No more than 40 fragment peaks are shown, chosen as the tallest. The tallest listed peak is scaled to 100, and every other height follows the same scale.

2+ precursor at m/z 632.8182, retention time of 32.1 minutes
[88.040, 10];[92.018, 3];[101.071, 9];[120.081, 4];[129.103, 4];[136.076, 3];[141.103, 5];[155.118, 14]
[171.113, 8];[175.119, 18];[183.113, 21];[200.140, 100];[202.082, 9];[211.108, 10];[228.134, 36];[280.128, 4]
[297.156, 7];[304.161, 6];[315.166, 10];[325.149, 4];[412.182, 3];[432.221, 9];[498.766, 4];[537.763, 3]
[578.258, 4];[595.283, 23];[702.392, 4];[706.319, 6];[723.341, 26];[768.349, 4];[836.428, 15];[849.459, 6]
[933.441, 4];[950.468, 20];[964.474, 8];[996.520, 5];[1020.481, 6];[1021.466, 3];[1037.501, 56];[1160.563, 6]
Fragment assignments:
ion	m/z
y1 +R	175.119
y2 +E	304.161
y3 +Q	432.221
y4 +Y	595.283
y5 +Q	723.341
y6 +L	836.428
y7 +N	950.468
y8 +S	1037.501
b2 +NL	228.134
b3 +S	315.166
y4-NH3	578.258
y5-NH3	706.319
y7-NH3	933.441
y8-NH3	1020.481
b2-NH3	211.108
b3-H2O	297.156
b4-NH3	412.182
a2	200.140
SN internal	202.082
Imm-Q	101.071
Imm-Y	136.076
Rank 1: NLSNLQYQER, probability 99%
Elemental formula: C53H85N17O19 | Theoretical neutral mass: 1263.6208 Da | Error: +0.9 ppm | Bond coverage: 8 of 9 | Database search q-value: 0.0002 | Stretches of unproven order: N1-L2

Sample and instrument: The sample derives from Sus scrofa domesticus. Recorded for this sample: material: decellularized heart extracellular matrix hydrogel. Protease: trypsin. Spectra from Q Exactive HF, fragmentation method HCD.